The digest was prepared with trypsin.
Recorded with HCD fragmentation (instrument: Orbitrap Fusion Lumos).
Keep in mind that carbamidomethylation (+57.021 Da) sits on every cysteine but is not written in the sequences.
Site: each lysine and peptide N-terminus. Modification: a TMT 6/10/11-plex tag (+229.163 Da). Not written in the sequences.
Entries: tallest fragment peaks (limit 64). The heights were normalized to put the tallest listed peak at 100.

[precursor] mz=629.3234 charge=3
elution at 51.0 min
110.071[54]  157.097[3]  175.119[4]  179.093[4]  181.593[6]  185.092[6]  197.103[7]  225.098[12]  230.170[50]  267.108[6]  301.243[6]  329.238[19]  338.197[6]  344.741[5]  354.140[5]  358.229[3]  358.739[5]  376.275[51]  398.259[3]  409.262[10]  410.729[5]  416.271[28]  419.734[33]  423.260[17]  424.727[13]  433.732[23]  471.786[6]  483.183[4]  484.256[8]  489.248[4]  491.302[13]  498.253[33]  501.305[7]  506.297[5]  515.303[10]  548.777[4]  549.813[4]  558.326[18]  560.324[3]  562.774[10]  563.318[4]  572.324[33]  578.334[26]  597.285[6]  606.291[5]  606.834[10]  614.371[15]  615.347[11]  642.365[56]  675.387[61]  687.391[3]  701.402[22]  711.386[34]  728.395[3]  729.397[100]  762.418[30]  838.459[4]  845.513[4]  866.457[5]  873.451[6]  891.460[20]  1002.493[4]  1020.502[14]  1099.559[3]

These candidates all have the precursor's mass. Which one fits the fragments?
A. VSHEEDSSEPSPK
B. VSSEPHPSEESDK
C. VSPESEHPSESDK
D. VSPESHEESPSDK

(D)

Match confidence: firm, 99%
Peak labels: H immonium at 110.071, int. SP-28 at 157.097, int. SP at 185.092, int. SH-28 at 197.103, int. SH at 225.098, cleaved tag at 230.170, int. HE at 267.108, a1 at 301.243, b1 at 329.238, y4^2 at 338.197, int. ESH at 354.140, y1 at 376.275, b2-18 at 398.259, b2 at 416.271, b6-18^2 at 424.727, b6^2 at 433.732, int. ESHE at 483.183, b7-18^2 at 489.248, y2 at 491.302, b7^2 at 498.253, y3-18 at 560.324, b8^2 at 562.774, y3 at 578.334, b9-18^2 at 597.285, b9^2 at 606.291, a4 at 614.371, b4 at 642.365, y4 at 675.387, a5 at 701.402, b5-18 at 711.386, b5 at 729.397, y5 at 762.418, a6 at 838.459, b6 at 866.457, y6-18 at 873.451, y6 at 891.460, y7-18 at 1002.493, y7 at 1020.502